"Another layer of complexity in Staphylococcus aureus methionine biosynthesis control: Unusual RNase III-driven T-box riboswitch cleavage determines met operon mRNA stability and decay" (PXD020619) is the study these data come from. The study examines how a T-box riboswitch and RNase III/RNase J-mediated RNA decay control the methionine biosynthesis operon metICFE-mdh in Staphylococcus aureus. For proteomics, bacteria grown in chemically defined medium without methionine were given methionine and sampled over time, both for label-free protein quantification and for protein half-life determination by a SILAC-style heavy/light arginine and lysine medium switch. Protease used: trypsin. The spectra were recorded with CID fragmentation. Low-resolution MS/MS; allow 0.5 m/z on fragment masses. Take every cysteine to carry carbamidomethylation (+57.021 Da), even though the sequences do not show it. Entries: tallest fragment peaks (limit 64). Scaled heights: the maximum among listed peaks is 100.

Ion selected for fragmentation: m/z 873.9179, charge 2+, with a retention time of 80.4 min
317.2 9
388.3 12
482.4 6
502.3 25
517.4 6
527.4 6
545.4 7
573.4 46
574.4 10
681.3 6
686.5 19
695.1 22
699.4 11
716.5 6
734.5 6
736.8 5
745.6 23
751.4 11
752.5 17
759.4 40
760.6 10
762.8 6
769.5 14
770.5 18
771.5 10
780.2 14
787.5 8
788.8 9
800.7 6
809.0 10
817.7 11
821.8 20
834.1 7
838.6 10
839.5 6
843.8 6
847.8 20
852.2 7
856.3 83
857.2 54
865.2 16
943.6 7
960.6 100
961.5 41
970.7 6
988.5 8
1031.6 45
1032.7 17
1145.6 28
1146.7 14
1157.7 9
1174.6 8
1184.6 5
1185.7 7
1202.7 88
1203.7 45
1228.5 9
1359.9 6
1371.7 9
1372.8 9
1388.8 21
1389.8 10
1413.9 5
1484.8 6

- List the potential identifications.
  IGSTWGNASNWANAAAR [very high]

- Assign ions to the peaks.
  317.2	y3
388.3	y4
502.3	y5
517.4	a5
527.4	b5-H2O
545.4	b5
573.4	y6
574.4	y6 isotope
695.1	y13++
699.4	b7-NH3
716.5	b7
745.6	y14++
759.4	y7
760.6	y7 isotope
769.5	b8-H2O
770.5	b8-NH3
771.5	b8-NH3 isotope
787.5	b8
817.7	y16++
865.2	p-H2O++
943.6	y9-NH3
960.6	y9
961.5	y9 isotope
988.5	b10
1031.6	y10
1032.7	y10 isotope
1145.6	y11
1146.7	y11 isotope
1157.7	b11-NH3
1174.6	b11
1184.6	y12-H2O
1185.7	y12-NH3
1202.7	y12
1203.7	y12 isotope
1359.9	b13
1371.7	y13-NH3
1372.8	y13-NH3 isotope
1388.8	y13
1389.8	y13 isotope
1484.8	b15-NH3